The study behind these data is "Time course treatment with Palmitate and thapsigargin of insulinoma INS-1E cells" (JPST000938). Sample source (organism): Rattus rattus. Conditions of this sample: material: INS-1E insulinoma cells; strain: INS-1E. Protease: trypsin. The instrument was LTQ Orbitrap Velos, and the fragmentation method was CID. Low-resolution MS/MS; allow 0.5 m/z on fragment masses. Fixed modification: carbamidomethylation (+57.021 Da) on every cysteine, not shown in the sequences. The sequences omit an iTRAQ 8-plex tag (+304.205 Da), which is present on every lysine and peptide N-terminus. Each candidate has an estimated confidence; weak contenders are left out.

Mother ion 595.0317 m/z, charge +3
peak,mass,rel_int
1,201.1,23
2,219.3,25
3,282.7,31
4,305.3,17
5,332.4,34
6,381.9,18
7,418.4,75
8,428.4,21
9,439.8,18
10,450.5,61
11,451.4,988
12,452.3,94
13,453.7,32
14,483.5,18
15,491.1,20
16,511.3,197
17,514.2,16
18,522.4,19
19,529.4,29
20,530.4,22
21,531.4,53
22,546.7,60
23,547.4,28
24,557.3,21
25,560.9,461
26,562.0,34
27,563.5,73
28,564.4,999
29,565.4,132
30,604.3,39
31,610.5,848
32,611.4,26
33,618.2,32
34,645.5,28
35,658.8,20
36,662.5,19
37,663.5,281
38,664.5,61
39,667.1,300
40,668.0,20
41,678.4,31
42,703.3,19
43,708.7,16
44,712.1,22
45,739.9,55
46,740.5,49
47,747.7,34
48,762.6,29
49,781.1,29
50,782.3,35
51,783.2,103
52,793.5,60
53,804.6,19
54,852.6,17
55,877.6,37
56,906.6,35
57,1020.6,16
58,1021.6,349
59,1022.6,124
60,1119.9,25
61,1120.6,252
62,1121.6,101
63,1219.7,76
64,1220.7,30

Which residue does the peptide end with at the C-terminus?
That is lysine (K).

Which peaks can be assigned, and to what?
451.4 → y1
564.4 → y2
282.7 → y2²⁺
663.5 → y3
332.4 → y3²⁺
762.6 → y4
877.6 → y5
418.4 → b1
531.4 → b2
678.4 → b3
793.5 → b4
906.6 → b5
453.7 → b5²⁺
1021.6 → b6
511.3 → b6²⁺
1120.6 → b7
560.9 → b7²⁺
1219.7 → b8
610.5 → b8²⁺
667.1 → b9²⁺
645.5 → y3-H2O
452.3 → y1 13C
565.4 → y2 13C
664.5 → y3 13C
1022.6 → b6 13C
1121.6 → b7 13C
1220.7 → b8 13C

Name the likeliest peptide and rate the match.
ILM[+15.9949]DLDVVLK
Assignment confidence: confident, 99%

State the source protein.
Dual specificity mitogen-activated protein kinase kinase 7 (Map2k7, Q4KSH7, Rattus norvegicus), residues 163 to 172.

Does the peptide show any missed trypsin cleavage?
None.

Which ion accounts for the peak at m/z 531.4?
The peak at m/z 531.4 is b2: the first 2 residues (IL), charge 1+.

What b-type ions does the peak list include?
b1, b2, b3, b4, b5, b6, b7, b8 and b9.